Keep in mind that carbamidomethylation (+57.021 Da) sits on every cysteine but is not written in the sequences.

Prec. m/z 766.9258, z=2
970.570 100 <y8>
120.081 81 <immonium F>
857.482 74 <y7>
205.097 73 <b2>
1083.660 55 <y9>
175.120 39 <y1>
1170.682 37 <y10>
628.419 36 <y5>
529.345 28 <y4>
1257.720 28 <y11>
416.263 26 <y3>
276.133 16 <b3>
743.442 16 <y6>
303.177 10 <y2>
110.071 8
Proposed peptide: FGASSLLNDVLLQR, 0.99
Modified residues: none | Formula: C68H113N19O21 | Matched intensity: 99% | Bond coverage: 12 of 13 | Precursor neutral mass: 1531.837 Da | Residues the ladder does not order: F1-G2

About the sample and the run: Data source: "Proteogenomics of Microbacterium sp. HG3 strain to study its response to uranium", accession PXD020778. Sample origin: Microbacterium sp. The peptides result from digestion with trypsin. Analysis was carried out on Q Exactive HF.